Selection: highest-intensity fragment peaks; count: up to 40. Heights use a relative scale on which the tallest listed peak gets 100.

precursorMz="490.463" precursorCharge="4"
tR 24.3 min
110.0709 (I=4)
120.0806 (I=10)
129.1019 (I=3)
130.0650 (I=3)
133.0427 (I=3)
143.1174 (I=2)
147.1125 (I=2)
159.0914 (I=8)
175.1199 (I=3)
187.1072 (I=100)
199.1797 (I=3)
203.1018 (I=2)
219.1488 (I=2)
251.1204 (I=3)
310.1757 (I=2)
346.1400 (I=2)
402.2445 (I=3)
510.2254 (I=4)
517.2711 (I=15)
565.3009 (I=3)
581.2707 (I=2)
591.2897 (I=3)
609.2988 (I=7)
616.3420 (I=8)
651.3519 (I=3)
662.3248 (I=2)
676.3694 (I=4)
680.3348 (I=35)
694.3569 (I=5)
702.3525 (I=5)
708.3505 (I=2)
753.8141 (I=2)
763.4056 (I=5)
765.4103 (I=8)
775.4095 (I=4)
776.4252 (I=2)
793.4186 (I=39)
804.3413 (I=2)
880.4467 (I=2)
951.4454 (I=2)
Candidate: NHGHN(deam)VC(cam)STWGNFHYK
Assignment confidence: 35%
Alternative assignments: N(deam)HGHNVC(cam)STWGNFHYK - 25%
The doubt is over which residue is modified.
Precursor neutral mass: 1957.823 Da
Peak assignments (first sequence):
  120.08 immonium F
  159.09 immonium W
  110.07 immonium H
  129.10 y1-H2O
  133.04 immonium C(cam)
  147.11 y1
  951.45 y7
  310.18 y2
  708.35 y5

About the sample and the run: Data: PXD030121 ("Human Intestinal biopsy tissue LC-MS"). Organism(s): Homo sapiens. Recorded for this sample: material: colon biopsy tissue; clinical group: severe ulcerative colitis; treatment: none (no infliximab history). The proteins underwent trypsin digestion. The fragmentation method was HCD, and the measurements were made on Orbitrap Exploris 480.